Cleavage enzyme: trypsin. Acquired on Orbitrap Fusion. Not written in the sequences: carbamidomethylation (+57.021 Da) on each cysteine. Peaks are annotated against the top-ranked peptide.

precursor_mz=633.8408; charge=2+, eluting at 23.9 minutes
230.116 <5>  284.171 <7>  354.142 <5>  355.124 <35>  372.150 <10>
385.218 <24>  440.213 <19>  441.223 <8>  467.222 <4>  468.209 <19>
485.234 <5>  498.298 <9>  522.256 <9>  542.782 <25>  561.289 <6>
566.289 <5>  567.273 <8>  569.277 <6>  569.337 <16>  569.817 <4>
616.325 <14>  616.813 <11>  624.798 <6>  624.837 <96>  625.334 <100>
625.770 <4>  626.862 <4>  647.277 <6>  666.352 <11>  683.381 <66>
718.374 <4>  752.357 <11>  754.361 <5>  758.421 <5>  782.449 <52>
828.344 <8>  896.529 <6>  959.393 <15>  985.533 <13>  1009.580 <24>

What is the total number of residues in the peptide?
Number of residues: 11.

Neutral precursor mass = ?
1265.667 Da, the result of (m/z minus 1.00728) times 2.

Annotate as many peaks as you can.
ion	m/z
a2	230.12
y2	284.17
b3-H2O	354.14
b3-NH3	355.12
b3	372.15
y3	385.22
b4-H2O	467.22
b4-NH3	468.21
b4	485.23
y4	498.30
b5-H2O	566.29
b5-NH3	567.27
y5	569.34
y10²⁺	569.82
precursor-H2O²⁺	624.84
precursor-NH3²⁺	625.33
y6-NH3	666.35
y6	683.38
b7-NH3	752.36
y7	782.45
y9	1009.58

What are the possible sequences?
QENLVNAITHK
Confidence in the match: 0.99
Other contenders: nothing close

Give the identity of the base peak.
The peak at m/z 625.334 is the ion precursor-NH3²⁺, which here means the whole peptide after loss of ammonia.